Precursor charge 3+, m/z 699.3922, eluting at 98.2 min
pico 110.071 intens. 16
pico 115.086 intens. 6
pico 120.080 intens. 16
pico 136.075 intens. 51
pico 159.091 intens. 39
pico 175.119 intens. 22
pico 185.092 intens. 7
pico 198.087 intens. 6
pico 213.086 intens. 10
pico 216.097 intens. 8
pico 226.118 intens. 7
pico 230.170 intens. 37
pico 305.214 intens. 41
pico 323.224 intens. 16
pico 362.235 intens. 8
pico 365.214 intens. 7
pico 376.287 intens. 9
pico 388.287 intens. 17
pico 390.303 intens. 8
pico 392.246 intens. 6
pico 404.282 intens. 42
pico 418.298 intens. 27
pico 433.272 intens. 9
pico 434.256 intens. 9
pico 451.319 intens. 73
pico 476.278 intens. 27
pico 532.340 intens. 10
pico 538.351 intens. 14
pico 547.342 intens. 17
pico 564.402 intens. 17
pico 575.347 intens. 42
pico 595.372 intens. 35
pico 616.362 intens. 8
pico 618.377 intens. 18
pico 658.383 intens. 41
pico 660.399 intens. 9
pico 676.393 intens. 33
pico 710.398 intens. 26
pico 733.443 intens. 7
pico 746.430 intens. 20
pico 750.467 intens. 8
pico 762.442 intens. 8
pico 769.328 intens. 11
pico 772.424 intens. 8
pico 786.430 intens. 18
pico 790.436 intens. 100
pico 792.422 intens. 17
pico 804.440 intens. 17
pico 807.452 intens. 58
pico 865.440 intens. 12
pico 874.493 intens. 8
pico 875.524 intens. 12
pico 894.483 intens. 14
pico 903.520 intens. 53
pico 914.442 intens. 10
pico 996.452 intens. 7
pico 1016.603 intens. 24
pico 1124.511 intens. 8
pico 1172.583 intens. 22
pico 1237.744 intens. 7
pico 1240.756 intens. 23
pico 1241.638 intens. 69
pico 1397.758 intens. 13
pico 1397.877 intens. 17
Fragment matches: y1 451.319, y2 538.351, y3 595.372, y4 710.398, y5 807.452, y6 894.483, b1 362.235, b3 476.278, b4 575.347, b5 676.393, b6 790.436, b7 903.520, b8 1016.603, b5-H2O 658.383, b6-H2O 772.424, a6 762.442, a7 875.524, internal SP 185.092, internal TN-H2O 198.087, internal PD 213.086, internal TN 216.097, immonium W 159.091, whole tag 305.214
Assignment: (+304.21)-GGGVTNLLWSPDGSK(+304.21)
Reliability: 99%
Modifications: a TMTpro tag on the N-terminus and a TMTpro tag on K15; Elemental formula: C81[13C]14H152N20[15N]4O28; Monoisotopic mass: 2095.1559 Da; Mass error: -0.5 ppm; Bond coverage: 13 of 14; Source protein: Aladin (Aaas, P58742); Protein's organism: Mus musculus; Order not fixed by the main ion series: none

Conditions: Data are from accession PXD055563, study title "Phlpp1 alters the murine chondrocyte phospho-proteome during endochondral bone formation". Derived from Mus musculus. The sample: material: chondrocytes; extract: total protein (unenriched); fraction: 02. Protein cleavage by trypsin. What were the spectra measured on? Orbitrap Fusion Lumos.